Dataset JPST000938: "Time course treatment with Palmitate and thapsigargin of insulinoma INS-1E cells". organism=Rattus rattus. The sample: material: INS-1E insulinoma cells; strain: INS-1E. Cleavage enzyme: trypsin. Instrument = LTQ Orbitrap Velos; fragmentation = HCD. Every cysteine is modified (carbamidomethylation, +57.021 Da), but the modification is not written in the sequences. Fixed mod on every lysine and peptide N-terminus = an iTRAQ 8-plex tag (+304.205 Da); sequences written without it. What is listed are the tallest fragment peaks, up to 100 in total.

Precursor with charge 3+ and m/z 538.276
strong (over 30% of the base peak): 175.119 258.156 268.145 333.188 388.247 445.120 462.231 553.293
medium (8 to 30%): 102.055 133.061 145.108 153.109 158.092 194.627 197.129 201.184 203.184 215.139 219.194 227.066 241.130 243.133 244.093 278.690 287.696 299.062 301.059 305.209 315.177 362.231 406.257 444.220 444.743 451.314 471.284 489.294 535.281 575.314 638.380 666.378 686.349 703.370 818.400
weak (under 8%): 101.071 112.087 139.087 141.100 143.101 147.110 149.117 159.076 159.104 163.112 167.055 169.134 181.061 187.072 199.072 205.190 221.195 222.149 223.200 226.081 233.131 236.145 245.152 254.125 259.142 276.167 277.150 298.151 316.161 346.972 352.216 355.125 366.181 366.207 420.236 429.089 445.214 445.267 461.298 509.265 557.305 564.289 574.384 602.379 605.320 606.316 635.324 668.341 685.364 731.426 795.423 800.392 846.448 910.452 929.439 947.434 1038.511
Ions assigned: y1 175.119 | y2 276.167 | y3 333.188 | y4 462.231 | y5 575.314 | y6 703.370 | y7 818.400 | y8 947.434 | b1 406.257 | b2 553.293 | b3 666.378 | b4 795.423 | b5 910.452 | b6 1038.511 | y1-NH3 158.092 | y2-H2O 258.156 | y2-NH3 259.142 | y3-H2O 315.177 | y3-NH3 316.161 | y4-H2O 444.220 | y5-H2O 557.305 | y6-H2O 685.364 | y6-NH3 686.349 | y7-H2O 800.392 | y8-H2O 929.439 | b2-CH4SO 489.294 | b2-H2O 535.281 | b3-CH4SO 602.379 | b4-CH4SO 731.426 | b5-CH4SO 846.448 | a3 638.380 | immonium Q 101.071 | immonium E 102.055 | immonium R-NH3 112.087 | cleaved tag 305.209
Interpretation: TM(ox)LEDQLEGTR, high, 99%
Mods: oxidation on M2 | Elemental formula: C59[13C]7H113N18[15N]O25S | Calculated mass: 1611.8081 Da | Explained intensity: 45% | Backbone bonds with an ion: 10 of 10 | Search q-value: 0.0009 | Source protein: Coiled coil domain containing 88A (Ccdc88a, A0ABK0LW68) | Location: 361-371